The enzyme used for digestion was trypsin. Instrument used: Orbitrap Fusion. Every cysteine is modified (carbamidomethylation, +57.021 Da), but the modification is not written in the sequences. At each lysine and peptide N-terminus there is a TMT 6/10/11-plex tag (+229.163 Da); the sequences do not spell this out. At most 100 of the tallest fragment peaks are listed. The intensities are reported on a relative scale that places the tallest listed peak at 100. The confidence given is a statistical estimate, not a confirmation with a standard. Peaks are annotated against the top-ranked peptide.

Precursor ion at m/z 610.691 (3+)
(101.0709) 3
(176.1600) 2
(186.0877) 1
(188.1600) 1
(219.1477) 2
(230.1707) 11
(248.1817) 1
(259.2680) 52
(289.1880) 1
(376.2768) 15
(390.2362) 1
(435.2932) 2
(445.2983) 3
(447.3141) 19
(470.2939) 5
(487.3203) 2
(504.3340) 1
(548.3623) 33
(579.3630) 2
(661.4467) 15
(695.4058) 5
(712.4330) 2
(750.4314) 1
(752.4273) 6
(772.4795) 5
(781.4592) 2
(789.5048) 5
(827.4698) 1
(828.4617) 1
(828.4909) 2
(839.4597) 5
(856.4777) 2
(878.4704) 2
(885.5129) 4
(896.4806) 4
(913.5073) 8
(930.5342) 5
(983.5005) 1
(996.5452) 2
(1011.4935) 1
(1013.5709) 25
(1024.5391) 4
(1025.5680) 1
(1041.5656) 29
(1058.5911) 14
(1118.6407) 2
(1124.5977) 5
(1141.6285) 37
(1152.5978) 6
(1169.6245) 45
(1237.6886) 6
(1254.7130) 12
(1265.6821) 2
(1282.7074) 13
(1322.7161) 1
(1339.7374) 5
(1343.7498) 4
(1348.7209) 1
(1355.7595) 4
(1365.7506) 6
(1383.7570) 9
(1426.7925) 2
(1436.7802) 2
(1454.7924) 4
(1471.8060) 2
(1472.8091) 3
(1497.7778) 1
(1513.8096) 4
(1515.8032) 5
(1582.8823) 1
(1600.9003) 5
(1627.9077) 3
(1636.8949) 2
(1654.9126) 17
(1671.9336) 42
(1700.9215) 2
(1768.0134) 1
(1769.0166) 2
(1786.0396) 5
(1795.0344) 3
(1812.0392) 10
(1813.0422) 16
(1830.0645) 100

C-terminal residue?
K, that is, lysine.

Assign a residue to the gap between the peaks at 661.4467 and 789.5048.
The observed gap, 128.0581, agrees with the residue mass of glutamine (Q), 128.0586.

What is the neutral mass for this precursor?
(m/z − 1.00728) × 3 = 1829.051 Da.

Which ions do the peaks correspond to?
immonium Q 101.07
whole tag 230.17
y_1 376.28
y_2 447.31
b_2-NH3 470.29
b_2 487.32
y_3 548.36
y_4 661.45
b_4-NH3 695.41
b_4 712.43
y_12 2+ 750.43
b_5-NH3 752.43
y_5-NH3 772.48
y_5 789.50
a_6 828.49
b_6-NH3 839.46
b_6 856.48
a_7 885.51
b_7-NH3 896.48
b_7 913.51
a_8 1013.57
b_8-NH3 1024.54
b_8 1041.57
y_9 1118.64
a_9 1141.63
b_9-NH3 1152.60
b_9 1169.62
a_10 1254.71
b_10-NH3 1265.68
b_10 1282.71
y_11 1343.75
a_11 1355.76
b_11-H2O 1365.75
b_11 1383.76
a_12 1426.79
b_12-H2O 1436.78
b_12 1454.79
precursor 1830.06

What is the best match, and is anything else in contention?
TRPQGSGQQLTAK (confidence 99%)

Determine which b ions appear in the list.
b2, b4, b6, b7, b8, b9, b10, b11 and b12.